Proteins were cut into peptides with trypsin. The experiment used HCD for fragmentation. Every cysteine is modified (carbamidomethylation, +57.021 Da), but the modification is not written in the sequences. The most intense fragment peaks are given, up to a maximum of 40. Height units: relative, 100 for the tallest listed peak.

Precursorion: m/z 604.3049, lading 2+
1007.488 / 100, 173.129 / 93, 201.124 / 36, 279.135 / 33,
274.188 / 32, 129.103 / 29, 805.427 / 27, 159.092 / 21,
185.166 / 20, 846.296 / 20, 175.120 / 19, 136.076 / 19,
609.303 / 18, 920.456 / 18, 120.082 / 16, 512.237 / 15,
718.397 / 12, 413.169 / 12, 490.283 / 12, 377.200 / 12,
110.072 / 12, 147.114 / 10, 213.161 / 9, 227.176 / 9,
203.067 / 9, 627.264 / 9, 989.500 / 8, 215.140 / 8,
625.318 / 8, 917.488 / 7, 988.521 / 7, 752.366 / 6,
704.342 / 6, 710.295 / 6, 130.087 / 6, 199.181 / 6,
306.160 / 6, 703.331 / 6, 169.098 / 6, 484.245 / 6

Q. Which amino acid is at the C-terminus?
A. It is arginine (R).

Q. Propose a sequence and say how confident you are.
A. SLSDSDLLAMR (prob. 99%)

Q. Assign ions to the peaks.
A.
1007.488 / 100 y(9), 173.129 / 93 a(2), 201.124 / 36 b(2), 279.135 / 33 unassigned,
274.188 / 32 unassigned, 129.103 / 29 unassigned, 805.427 / 27 y(7), 159.092 / 21 unassigned,
185.166 / 20 unassigned, 846.296 / 20 unassigned, 175.120 / 19 y(1), 136.076 / 19 unassigned,
609.303 / 18 unassigned, 920.456 / 18 y(8), 120.082 / 16 unassigned, 512.237 / 15 unassigned,
718.397 / 12 y(6), 413.169 / 12 unassigned, 490.283 / 12 y(4), 377.200 / 12 y(3),
110.072 / 12 unassigned, 147.114 / 10 unassigned, 213.161 / 9 unassigned, 227.176 / 9 int(LL),
203.067 / 9 int(SD), 627.264 / 9 unassigned, 989.500 / 8 unassigned, 215.140 / 8 unassigned,
625.318 / 8 unassigned, 917.488 / 7 unassigned, 988.521 / 7 unassigned, 752.366 / 6 unassigned,
704.342 / 6 unassigned, 710.295 / 6 unassigned, 130.087 / 6 unassigned, 199.181 / 6 int(LL-CO),
306.160 / 6 y(2), 703.331 / 6 unassigned, 169.098 / 6 unassigned, 484.245 / 6 unassigned

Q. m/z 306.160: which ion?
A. Peak m/z 306.160 -> y(2): the last 2 residues (MR), charge 1+.

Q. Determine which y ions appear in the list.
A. y1, y2, y3, y4, y6, y7, y8 and y9.